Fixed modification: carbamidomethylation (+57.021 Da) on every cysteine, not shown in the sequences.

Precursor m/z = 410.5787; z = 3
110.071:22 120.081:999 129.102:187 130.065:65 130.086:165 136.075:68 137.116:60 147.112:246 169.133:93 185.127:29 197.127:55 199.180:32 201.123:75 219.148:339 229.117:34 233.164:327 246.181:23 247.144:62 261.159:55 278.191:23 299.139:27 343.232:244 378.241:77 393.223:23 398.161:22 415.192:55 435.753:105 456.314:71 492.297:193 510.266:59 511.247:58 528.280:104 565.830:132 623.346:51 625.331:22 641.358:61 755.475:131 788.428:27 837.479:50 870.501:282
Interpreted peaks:
120.081	imm(F)
219.148	a2
233.164	int. FL-28
870.501	y8
147.112	y1
343.232	y3
492.297	y9^2
129.102	y1-18
130.086	y1-17
565.830	y10^2
755.475	y7
435.753	y8^2
169.133	int. PV-28
378.241	y7^2
201.123	int. LN[+0.9840]-28
456.314	y4
247.144	b2
261.159	int. FL
197.127	int. PV
415.192	int. N[+0.9840]GNK
229.117	int. LN[+0.9840]
246.181	y2
Peptide candidates:
- VFLN[+0.9840]GNKLPVK (prob. 0.99)
Precursor error: -3.0 ppm
Matched intensity: 83%
Backbone bonds with an ion: 8 of 10
Protein's organism: Homo sapiens
Measured neutral mass: 1228.714 Da
Stretches of unproven order: G5-K7

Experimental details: The analysed material came from Homo sapiens. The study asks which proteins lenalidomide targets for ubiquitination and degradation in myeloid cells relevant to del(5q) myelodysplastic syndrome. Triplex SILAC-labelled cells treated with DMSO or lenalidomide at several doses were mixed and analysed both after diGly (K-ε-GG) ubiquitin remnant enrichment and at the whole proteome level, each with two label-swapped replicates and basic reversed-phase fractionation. The sample: extract: whole proteome; method: triplex SILAC (light/medium/heavy), basic reversed-phase fractionation, Q Exactive; silac mix: light lenalidomide 1 uM, medium lenalidomide 10 uM, heavy DMSO; fraction: 15. The proteins were cleaved with trypsin. Fragmentation was carried out by HCD.